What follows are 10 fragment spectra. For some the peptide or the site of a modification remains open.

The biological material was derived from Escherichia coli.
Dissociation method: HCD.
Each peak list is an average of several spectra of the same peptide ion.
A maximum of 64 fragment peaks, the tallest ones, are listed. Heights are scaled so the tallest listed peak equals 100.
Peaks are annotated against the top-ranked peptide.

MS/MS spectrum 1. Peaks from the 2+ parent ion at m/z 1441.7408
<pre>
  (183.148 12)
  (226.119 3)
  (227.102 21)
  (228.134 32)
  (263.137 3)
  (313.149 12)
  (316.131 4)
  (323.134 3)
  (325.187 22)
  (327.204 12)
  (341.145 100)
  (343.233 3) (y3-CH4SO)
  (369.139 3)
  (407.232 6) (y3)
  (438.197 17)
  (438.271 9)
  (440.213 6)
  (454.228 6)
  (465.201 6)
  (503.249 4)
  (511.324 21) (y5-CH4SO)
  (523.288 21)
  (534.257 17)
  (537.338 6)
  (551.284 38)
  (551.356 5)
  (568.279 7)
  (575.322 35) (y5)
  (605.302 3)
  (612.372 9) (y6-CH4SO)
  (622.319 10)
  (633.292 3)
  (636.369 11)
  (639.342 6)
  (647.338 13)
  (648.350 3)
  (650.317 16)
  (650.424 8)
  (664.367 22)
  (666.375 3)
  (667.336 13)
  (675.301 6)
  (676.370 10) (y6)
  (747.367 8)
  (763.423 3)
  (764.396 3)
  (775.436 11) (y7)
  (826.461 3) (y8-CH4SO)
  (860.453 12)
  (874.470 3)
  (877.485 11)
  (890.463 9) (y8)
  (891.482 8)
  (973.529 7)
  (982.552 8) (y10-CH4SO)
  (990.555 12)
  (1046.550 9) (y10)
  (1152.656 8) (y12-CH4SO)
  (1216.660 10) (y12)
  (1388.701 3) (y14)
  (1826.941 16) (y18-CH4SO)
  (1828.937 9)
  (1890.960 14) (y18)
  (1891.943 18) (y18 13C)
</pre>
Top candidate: LN[+0.9840]VPEN[+0.9840]PIIPYIEGDGIGVDVTPAM[+15.9949]LK (0.90)
Matched intensity: 26%
Organism: Escherichia coli

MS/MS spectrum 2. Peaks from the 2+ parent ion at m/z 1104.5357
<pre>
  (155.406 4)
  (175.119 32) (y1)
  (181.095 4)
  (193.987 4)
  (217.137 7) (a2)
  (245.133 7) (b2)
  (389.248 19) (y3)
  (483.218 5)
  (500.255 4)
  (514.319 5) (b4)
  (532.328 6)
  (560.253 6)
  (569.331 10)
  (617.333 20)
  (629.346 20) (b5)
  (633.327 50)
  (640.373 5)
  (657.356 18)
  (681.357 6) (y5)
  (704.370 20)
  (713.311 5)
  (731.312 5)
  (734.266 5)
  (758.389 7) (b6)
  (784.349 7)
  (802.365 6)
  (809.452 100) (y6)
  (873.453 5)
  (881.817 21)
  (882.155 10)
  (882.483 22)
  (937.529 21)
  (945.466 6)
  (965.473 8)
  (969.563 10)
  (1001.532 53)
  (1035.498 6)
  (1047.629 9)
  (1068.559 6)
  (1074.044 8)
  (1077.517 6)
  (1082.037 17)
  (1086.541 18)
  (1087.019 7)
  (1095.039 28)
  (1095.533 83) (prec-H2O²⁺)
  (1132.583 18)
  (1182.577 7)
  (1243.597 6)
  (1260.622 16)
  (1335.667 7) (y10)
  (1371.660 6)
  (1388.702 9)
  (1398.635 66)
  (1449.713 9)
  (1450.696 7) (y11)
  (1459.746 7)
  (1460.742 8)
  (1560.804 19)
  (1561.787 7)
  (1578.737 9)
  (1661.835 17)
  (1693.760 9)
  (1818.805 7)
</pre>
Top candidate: MIIRDEN[+0.9840]YFTDKYELTR (0.99)
Matched intensity: 31%
Organism: Escherichia coli

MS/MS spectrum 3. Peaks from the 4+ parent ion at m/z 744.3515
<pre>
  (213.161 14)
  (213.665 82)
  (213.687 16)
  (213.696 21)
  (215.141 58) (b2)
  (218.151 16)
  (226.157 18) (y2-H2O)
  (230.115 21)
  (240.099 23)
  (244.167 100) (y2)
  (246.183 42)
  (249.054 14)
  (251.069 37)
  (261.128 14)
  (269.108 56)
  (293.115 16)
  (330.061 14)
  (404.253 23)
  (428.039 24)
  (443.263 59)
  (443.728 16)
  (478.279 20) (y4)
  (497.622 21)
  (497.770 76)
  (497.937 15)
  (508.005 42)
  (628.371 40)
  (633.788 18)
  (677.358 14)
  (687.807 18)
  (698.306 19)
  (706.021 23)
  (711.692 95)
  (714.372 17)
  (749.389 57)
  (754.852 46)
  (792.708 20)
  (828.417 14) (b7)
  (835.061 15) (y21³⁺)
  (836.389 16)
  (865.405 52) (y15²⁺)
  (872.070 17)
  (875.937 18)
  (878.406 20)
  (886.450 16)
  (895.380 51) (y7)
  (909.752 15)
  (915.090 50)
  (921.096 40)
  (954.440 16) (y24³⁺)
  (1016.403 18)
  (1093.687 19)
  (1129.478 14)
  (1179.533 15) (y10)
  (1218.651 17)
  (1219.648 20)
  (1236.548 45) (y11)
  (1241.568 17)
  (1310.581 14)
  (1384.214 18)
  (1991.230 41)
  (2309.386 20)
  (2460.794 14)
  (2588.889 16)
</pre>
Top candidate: LTQEQLDNFRQEVHGNGLSSY[+79.9663]PHPK (0.90)
Matched intensity: 22%
Organism: Escherichia coli

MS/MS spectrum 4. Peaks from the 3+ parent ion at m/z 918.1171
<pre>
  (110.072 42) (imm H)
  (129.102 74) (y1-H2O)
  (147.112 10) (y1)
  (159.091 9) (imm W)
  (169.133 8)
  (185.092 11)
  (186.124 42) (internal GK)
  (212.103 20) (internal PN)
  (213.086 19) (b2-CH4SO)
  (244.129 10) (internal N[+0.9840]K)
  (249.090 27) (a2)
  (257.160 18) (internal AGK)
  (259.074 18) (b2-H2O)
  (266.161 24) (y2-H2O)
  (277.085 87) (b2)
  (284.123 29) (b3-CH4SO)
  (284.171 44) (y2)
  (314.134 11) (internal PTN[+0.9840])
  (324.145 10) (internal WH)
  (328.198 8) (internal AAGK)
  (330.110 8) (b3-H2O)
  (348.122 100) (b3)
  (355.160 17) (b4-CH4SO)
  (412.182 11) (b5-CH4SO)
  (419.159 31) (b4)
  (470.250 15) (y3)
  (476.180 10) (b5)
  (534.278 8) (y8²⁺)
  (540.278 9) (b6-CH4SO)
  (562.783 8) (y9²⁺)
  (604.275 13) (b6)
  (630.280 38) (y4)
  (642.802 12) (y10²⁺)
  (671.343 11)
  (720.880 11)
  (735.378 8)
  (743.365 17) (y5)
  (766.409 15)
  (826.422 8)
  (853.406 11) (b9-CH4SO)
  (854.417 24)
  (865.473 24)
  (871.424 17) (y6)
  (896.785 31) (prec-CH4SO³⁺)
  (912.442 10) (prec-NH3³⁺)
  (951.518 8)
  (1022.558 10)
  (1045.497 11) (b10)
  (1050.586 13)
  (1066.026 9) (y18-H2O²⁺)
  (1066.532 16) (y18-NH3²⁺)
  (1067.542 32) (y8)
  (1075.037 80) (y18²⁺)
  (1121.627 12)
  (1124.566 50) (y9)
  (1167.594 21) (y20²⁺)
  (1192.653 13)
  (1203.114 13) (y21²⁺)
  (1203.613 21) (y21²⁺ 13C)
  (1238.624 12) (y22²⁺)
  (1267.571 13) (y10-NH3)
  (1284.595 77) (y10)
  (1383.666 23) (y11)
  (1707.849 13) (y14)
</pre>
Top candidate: M[+15.9949]EAAGKPTN[+0.9840]KPNLVC[+57.0215]GPVQIC[+57.0215]WHK (0.99)
Matched intensity: 88%

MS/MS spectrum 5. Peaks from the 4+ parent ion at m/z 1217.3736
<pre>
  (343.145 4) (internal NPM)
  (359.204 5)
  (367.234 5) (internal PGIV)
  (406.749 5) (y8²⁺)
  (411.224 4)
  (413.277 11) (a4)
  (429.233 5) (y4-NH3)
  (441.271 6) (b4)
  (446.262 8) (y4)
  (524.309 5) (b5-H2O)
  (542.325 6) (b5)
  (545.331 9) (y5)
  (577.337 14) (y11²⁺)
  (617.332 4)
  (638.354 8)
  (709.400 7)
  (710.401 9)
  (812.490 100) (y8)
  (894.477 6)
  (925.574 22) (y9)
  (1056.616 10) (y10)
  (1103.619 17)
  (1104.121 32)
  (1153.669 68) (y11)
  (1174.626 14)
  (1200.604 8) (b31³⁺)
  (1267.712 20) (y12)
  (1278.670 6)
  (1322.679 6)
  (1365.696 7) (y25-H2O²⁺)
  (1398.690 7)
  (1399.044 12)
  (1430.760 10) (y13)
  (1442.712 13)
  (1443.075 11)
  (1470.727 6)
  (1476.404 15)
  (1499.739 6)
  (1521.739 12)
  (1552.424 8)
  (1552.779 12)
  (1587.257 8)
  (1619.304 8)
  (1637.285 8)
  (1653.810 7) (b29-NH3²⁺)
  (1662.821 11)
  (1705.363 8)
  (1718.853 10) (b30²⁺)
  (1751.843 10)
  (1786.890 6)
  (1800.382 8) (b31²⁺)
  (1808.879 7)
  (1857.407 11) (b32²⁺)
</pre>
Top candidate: LVDITMTQNQITYDRLNVTLTRDDVMGESLYNPMLPGIVADLK (0.90)
Matched intensity: 56%
Organism: Escherichia coli

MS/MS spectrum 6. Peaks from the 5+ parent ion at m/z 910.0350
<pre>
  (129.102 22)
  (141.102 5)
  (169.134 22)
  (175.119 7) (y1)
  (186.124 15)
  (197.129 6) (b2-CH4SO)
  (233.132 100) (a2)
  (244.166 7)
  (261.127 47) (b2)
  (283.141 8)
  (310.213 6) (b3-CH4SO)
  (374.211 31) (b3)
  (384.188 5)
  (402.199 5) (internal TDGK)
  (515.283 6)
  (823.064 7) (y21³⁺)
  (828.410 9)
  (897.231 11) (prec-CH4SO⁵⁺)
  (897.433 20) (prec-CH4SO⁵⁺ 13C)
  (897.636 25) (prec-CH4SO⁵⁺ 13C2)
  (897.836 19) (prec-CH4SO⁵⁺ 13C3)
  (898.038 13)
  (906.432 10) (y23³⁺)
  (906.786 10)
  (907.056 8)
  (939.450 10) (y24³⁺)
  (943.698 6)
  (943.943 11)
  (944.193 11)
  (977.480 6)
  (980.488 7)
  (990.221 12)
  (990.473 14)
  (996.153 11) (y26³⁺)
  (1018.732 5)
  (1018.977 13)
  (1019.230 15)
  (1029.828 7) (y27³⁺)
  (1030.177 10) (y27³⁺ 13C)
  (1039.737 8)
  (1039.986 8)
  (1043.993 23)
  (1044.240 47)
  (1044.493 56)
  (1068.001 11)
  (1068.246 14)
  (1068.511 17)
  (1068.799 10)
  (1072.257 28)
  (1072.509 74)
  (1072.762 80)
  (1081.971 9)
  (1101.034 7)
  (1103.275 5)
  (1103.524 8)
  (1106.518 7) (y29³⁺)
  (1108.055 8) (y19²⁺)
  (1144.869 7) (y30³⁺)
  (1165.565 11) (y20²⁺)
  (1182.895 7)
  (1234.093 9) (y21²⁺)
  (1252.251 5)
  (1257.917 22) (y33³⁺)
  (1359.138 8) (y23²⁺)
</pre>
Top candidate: M[+15.9949]ILTDGKPEIDDDTGLVSYHDQQGNAMQINRDDVSQIIER (0.90)
Matched intensity: 38%
Organism: Escherichia coli

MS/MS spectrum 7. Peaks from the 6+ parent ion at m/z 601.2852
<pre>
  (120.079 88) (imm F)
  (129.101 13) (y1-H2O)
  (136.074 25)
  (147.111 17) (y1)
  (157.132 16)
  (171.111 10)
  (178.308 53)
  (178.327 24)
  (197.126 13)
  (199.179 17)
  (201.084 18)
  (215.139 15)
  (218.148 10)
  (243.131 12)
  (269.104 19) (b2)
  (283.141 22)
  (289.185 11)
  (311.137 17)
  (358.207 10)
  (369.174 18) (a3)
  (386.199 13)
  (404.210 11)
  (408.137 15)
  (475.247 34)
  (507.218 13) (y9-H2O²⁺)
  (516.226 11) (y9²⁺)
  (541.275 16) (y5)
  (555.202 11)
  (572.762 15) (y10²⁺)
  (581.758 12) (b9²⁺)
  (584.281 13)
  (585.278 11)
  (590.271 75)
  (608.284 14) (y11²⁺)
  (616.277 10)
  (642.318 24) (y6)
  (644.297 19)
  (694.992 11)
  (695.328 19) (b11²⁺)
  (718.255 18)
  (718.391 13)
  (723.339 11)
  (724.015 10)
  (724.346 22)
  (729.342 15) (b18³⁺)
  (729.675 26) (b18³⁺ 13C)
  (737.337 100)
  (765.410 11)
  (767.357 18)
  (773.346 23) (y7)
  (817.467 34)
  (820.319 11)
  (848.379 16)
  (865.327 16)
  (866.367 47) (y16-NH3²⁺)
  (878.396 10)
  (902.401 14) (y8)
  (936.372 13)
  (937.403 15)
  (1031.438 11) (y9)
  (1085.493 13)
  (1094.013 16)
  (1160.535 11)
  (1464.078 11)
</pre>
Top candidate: MHQFDKVEM[+15.9949]VQIVRPEDSMAALEEMTGHAEK (0.80)

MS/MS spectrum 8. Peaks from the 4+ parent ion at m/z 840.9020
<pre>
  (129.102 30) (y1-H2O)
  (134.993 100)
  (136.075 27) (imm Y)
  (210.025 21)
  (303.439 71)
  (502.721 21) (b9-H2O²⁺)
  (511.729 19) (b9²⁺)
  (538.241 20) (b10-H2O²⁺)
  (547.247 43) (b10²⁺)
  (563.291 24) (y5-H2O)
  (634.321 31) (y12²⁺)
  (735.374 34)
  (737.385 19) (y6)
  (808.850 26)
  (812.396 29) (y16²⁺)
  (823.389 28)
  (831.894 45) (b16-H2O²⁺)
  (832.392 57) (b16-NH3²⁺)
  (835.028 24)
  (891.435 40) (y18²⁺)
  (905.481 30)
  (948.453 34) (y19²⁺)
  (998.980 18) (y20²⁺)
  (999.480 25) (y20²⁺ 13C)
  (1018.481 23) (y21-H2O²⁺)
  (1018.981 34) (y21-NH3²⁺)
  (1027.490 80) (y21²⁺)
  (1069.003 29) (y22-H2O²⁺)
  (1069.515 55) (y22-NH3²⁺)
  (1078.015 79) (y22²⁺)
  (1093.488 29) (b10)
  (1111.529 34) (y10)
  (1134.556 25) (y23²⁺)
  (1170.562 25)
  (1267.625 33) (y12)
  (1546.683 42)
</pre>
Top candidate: M[+15.9949]KDLSSN[+0.9840]TQALTGTNTGGAIDGVSATDRSPYSK (0.90)
Matched intensity: 69%

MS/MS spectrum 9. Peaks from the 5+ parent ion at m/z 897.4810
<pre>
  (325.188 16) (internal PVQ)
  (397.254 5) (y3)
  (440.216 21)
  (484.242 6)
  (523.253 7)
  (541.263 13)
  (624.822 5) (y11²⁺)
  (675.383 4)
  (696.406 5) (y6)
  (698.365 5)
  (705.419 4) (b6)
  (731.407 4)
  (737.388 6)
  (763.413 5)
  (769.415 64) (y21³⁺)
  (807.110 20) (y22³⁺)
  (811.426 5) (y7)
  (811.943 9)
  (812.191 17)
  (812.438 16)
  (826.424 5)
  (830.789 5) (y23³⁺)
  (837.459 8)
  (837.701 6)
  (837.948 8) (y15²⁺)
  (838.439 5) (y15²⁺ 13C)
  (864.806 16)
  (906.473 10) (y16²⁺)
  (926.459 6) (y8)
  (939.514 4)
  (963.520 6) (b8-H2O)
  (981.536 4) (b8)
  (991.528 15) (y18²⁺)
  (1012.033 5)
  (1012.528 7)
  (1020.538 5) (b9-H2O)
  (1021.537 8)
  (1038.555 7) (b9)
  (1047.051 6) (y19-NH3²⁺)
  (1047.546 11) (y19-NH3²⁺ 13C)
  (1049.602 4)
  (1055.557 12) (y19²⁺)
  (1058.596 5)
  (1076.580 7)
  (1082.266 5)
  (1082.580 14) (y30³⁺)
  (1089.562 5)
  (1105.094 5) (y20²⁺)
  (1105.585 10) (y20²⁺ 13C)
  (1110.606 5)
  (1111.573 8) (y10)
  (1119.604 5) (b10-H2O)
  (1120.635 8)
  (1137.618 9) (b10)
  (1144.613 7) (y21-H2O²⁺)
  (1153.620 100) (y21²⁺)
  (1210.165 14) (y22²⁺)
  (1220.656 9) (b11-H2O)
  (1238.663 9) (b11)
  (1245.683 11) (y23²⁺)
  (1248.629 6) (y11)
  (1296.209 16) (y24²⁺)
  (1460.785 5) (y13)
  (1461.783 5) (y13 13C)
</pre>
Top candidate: LLLTTYFEGVTPN[+0.9840]LDTITALPVQGLHVDLVHGKDDVAELHK (0.99)
Matched intensity: 68%
Organism: Escherichia coli

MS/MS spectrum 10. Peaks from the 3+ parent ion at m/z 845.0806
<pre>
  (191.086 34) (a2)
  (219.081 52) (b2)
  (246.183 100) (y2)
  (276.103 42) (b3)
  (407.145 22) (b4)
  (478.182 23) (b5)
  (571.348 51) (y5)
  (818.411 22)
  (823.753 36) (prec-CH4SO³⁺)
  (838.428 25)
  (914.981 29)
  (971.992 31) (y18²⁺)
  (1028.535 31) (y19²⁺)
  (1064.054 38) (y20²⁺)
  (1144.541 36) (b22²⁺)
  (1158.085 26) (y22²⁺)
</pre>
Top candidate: M[+15.9949]AGMAIDGKDKGEAENEAKPIDVK (0.90)
Matched intensity: 87%
Organism: Escherichia coli